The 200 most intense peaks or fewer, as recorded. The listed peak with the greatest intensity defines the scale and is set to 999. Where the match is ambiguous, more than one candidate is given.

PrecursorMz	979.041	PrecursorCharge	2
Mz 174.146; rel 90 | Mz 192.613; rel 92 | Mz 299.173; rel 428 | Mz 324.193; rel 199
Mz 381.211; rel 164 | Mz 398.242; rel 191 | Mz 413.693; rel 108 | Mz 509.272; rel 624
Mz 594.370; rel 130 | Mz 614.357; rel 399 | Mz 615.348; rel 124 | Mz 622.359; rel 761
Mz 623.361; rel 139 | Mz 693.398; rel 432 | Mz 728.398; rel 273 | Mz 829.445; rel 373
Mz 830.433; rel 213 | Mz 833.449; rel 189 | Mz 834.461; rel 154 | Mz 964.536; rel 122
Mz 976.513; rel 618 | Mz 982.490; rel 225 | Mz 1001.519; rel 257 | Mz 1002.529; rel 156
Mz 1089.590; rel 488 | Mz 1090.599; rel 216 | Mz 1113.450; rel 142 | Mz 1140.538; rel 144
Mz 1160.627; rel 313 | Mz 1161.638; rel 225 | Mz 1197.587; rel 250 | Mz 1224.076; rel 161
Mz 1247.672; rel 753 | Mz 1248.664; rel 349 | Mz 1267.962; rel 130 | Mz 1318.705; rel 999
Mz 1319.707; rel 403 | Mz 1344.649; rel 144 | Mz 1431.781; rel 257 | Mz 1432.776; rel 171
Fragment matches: 1318.705 y13 | 622.359 b6-17 | 1247.672 y12 | 509.272 b5-17 | 976.513 y9 | 1089.590 y10 | 693.398 b7-17 | 299.173 internal LGQ | 1319.707 y13 M+1 | 614.357 y6 | 829.445 y8 | 1160.627 y11 | 728.398 y7 | 1431.781 y14 | 1161.638 y11 M+1 | 1090.599 y10 M+1 | 324.193 b3-17 | 398.242 b4 | 1432.776 y14 M+1 | 381.211 b4-17 | 623.361 b6-17 M+1 | 964.536 b10-17
Proposed peptides:
1. QVLGQIASALFTNPEGLAK: confident
Calculated monoisotopic mass: 1956.0680 Da
Intensity explained: 74%
Protein's organism: Ferrimicrobium acidiphilum

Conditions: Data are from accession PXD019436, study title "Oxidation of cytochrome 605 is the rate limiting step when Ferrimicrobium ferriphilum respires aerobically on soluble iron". Derived from Ferrimicrobium acidiphilum DSM 19497. Conditions of this sample: strain: DSM 19497; material: cells. Cleaved with trypsin. Spectra were recorded on Orbitrap Fusion using HCD fragmentation.